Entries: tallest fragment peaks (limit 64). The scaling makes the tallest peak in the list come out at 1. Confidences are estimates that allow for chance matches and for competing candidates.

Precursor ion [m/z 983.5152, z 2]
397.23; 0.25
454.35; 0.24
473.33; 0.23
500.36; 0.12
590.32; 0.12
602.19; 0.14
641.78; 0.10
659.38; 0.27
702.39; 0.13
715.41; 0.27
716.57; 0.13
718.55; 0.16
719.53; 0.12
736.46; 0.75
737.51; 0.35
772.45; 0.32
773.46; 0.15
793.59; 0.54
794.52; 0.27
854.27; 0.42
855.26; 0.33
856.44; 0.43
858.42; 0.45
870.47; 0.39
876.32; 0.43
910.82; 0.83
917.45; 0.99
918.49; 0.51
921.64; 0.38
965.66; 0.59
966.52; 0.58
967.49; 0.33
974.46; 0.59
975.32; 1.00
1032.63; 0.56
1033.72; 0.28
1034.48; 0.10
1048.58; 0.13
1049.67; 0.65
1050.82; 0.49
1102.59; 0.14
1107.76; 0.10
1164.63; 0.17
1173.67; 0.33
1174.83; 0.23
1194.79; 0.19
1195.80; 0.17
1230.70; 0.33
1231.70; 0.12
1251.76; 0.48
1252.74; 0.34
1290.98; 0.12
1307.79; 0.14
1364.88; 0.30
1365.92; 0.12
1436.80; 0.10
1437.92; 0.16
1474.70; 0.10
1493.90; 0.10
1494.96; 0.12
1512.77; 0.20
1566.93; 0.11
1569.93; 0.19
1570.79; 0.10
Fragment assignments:
y3 454.35
b4 473.33
b6 715.41
b6+i 716.57
y6 793.59
y6+i 794.52
y14²⁺ 876.32
b8 917.45
b8+i 918.49
y7 921.64
parent-H2O²⁺ 974.46
y8 1049.67
y8+i 1050.82
y9 1164.63
b10 1173.67
b10+i 1174.83
y10 1251.76
y10+i 1252.74
y11 1364.88
y11+i 1365.92
y12 1493.90
b13 1512.77
Sequences that fit: {"SQKEEISDQKPIEH[Carbamidomethyl]IK": "45%", "SQKEEISDQK[Carbamidomethyl]PIEHIK": "15%", "SQKEEISDQKPIE[Carbamidomethyl]HIK": "10%"}
Same sequence; the site is what is uncertain.
Precursor neutral mass: 1965.016 Da

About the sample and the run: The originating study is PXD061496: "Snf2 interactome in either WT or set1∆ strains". Source species: Saccharomyces cerevisiae. Sample conditions: material: Snf2-GFP affinity purification; extract: GFP nanobody pull-down, in-gel trypsin digest. Digestion enzyme: trypsin. Tandem mass spectra were obtained on Orbitrap Fusion. Fragment m/z values are accurate only to about 0.5.